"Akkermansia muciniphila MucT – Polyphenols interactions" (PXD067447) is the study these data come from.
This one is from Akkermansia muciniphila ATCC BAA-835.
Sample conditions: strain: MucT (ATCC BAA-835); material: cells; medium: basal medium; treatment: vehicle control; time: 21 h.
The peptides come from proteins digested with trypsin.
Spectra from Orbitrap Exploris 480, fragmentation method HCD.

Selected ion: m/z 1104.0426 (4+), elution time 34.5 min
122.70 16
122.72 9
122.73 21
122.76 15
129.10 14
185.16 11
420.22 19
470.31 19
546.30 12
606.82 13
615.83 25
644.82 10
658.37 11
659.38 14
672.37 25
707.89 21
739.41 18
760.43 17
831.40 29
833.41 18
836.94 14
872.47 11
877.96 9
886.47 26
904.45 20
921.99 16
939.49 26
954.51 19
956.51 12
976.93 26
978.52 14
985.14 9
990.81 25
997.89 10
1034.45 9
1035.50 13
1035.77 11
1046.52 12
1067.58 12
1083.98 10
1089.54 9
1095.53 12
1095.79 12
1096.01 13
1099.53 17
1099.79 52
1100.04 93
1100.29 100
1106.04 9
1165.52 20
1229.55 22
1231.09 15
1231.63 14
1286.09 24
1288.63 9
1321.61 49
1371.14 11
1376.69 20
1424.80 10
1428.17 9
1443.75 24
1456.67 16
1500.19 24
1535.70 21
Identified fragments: 546.30 is y5; 644.82 is y12++; 659.38 is y6; 760.43 is y7; 831.40 is y15++; 954.51 is y9; 990.81 is y27+++; 1046.52 is b18++; 1099.53 is b29+++; 1099.79 is p-NH3++++; 1100.04 is p-NH3++++ 13C; 1100.29 is p-NH3++++ 13C2; 1288.63 is y12; 1376.69 is b24++; 1428.17 is y26-H2O++; 1443.75 is b12
Candidate: FEVPSRLEKIEDPNDANHLTFVAEPFENGYGHTLGNSLR
Match confidence: weak
Precursor neutral mass: 4412.141 Da